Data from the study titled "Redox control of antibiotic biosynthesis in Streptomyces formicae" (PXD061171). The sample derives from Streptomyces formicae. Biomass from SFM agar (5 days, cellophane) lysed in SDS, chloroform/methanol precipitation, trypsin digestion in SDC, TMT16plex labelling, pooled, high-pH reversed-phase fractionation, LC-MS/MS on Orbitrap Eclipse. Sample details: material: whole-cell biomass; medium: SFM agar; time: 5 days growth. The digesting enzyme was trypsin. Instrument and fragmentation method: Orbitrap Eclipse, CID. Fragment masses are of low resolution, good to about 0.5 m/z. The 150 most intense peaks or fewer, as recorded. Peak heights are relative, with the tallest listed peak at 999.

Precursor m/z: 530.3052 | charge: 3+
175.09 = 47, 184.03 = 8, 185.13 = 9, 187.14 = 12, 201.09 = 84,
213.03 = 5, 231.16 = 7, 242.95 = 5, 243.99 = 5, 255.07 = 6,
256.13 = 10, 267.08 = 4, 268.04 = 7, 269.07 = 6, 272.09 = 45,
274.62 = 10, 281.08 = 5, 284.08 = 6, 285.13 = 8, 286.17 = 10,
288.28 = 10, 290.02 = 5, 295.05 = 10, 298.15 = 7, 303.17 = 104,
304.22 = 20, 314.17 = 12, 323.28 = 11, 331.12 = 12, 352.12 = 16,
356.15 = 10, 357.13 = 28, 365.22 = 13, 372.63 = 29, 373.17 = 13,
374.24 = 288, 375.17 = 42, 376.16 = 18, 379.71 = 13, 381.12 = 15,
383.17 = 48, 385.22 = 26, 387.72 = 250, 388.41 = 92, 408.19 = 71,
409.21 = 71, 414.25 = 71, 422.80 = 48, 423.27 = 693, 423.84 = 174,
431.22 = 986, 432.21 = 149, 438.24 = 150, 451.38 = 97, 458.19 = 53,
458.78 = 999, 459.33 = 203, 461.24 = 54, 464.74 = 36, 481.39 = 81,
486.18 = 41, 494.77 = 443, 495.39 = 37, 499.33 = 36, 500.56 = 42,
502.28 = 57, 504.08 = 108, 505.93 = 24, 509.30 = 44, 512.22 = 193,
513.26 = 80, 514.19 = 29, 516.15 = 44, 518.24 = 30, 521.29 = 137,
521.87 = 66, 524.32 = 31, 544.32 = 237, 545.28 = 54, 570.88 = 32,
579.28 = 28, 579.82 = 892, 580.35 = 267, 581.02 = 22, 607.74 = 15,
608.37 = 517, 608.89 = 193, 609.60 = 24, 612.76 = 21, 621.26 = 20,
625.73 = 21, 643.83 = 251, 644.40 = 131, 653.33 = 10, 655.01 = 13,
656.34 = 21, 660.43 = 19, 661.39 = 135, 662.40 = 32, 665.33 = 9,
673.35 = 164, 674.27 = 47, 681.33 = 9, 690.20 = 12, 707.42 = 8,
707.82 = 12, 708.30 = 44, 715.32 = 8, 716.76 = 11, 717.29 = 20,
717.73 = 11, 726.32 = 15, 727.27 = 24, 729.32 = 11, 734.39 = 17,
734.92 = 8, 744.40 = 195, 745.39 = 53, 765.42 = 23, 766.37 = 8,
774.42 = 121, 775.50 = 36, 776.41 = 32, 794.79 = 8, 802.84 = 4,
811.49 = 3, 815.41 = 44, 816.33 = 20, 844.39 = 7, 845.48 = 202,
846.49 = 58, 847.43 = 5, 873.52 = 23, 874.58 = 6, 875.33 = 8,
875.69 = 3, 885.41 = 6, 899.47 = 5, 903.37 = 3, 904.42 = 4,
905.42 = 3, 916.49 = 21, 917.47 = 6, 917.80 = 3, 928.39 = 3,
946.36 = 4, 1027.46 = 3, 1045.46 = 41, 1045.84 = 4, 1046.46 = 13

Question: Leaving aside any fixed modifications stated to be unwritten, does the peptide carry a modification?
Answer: Yes, this peptide has a TMTpro tag on the N-terminus.

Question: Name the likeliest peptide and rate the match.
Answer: (tmtpro)-GVAELAAELGAQR
P(correct): 99%

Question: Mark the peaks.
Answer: 175.09 y1; 303.17 y2; 374.24 y3; 375.17 y3 13C; 387.72 b5^2+; 408.19 y8^2+; 423.27 b6^2+; 431.22 y4; 432.21 y4 13C; 458.78 b7^2+; 461.24 b2; 464.74 y9^2+; 544.32 y5; 545.28 y5 13C; 579.82 b9^2+; 608.37 b10^2+; 643.83 b11^2+; 661.39 b4; 662.40 b4 13C; 673.35 y6; 674.27 y6 13C; 744.40 y7; 745.39 y7 13C; 774.42 b5; 775.50 b5 13C; 815.41 y8; 816.33 y8 13C; 845.48 b6; 846.49 b6 13C; 916.49 b7; 917.47 b7 13C

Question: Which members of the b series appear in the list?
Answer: b2, b4, b5, b6, b7, b9, b10 and b11.